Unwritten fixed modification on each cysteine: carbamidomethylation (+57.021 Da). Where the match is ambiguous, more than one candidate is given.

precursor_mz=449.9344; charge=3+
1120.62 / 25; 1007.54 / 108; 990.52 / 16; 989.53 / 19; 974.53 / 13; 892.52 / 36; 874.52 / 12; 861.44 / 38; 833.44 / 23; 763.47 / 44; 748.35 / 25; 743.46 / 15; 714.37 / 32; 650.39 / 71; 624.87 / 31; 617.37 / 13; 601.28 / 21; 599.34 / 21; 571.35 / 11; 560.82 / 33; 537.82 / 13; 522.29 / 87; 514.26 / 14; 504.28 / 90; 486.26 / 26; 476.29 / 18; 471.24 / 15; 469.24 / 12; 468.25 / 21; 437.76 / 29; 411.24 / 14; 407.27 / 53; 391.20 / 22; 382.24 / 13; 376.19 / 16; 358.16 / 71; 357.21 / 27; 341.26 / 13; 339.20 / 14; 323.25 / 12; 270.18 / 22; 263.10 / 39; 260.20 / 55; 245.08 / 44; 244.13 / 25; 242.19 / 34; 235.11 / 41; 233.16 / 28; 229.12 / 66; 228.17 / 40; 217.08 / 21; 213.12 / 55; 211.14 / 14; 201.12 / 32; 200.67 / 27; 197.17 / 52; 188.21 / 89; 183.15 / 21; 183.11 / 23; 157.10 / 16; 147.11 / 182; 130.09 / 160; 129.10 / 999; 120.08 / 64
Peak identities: y1 +K at 147.11, y2 +I at 260.20, y3 +F at 407.27, y4 +D at 522.29, y5 +K at 650.39, y6 +L at 763.47, y6(2+) at 382.24, y7 +E at 892.52, y8 +D at 1007.54, y8(2+) at 504.28, y9 +I at 1120.62, y9(2+) at 560.82, y10(2+) +K at 624.87, b2 +VK at 228.17, b3 +I at 341.26, y1-H2O at 129.10, y1-NH3 at 130.09, y7-H2O(2+) at 437.76, y8-H2O at 989.53, y8-NH3 at 990.52, b2-NH3 at 211.14, b3-H2O at 323.25, int IDE at 358.16, int DFI at 376.19, int KDF at 391.20, int IDEL at 471.24, imm(F) at 120.08
Rank 1: VKIDELKDFIK
Reliability: high
Modified residues: none | Calculated monoisotopic mass: 1346.7810 Da | Precursor mass error: +0.3 ppm | Explained intensity: 70% | Bond coverage: 10 of 10 | Measured neutral mass: 1346.781 Da | Residues the ladder does not order: none
Another precursor seems to contribute: IKDEDILIVMR, 3+, precursor 448.92. Ions: b2 at 242.19, b3 at 357.21, b4 at 486.26, b5 at 601.28, b6 at 714.37

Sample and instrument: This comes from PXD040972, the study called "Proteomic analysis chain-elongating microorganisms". Conditions of this sample: organism: Clostridium kluyveri-dominated enrichment culture; material: cell pellet; medium: mineral medium. Digested with trypsin. Which instrument and fragmentation? Q Exactive and HCD.